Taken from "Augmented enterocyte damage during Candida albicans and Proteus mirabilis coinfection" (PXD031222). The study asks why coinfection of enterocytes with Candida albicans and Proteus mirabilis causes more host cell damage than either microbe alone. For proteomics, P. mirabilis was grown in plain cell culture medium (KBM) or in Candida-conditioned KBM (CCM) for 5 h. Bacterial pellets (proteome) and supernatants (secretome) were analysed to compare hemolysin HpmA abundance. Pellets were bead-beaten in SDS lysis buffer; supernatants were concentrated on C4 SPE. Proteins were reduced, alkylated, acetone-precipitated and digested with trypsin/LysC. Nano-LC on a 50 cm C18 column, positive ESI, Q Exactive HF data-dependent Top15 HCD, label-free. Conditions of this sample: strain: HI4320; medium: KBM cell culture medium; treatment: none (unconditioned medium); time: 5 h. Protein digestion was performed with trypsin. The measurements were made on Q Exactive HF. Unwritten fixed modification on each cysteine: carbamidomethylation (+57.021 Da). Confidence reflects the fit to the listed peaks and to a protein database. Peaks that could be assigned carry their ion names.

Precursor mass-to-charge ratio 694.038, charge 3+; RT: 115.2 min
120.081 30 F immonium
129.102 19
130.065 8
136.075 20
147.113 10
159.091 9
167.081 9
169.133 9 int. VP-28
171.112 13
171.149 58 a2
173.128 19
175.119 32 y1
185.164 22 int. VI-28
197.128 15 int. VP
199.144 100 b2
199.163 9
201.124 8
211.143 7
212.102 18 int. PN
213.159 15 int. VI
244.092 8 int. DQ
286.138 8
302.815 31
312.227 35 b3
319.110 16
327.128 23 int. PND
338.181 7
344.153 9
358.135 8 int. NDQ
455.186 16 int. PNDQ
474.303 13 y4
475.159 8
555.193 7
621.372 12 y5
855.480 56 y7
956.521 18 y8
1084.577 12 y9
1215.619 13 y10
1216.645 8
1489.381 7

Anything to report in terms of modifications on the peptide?
No, nothing to report.

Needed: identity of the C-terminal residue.
R, arginine.

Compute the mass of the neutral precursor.
Using (m/z − 1.00728) × 3, the mass is 2079.092 Da.

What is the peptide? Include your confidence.
#1 VVIVPNDQMQTPHFSVIR [very strong]